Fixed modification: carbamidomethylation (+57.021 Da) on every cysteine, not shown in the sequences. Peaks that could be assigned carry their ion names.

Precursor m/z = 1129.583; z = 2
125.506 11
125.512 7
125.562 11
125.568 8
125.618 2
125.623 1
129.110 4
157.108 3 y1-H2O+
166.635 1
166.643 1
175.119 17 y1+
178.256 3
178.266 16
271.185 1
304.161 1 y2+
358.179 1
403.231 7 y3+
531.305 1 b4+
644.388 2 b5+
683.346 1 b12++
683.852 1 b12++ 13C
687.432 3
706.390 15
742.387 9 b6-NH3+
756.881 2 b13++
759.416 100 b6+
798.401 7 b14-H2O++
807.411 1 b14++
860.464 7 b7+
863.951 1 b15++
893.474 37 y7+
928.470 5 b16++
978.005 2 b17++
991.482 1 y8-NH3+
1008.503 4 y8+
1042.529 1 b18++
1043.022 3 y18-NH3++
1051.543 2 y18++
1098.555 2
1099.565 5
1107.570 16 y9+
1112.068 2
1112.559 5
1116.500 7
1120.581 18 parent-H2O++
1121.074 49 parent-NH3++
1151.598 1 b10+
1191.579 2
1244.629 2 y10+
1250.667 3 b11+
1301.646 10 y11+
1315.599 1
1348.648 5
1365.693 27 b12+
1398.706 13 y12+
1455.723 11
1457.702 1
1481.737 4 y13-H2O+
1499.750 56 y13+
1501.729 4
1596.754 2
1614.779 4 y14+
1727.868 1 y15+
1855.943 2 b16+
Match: RFNIIDTPGHVDFTIEVER
How sure: 99%
Mods: none
Backbone bonds with an ion: 16 of 18
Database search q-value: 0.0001
Protein: Elongation factor G (fusA, Q2K9L9)
Taxon: Rhizobium etli
Residues whose order the peaks leave open: F2-I4

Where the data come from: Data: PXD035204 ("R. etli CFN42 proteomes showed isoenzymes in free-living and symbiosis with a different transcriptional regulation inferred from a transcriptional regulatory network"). The sample under study is from Rhizobium etli CFN 42. Comparative proteomics of Rhizobium etli CFN42 grown free-living for 6 h in ammonium-succinate minimal medium versus bacteroids isolated from Phaseolus vulgaris nodules at 18 days post-inoculation. Protein profiles were used to identify condition-specific isoenzymes and to infer transcriptional regulatory networks for each state. Recorded for this sample: strain: CFN42; material: free-living cells; setting: free-living culture; time: 6 h growth; medium: minimal medium with ammonium chloride and succinate. Enzymatic digestion was performed using trypsin. The fragmentation method was HCD, and the measurements were made on LTQ.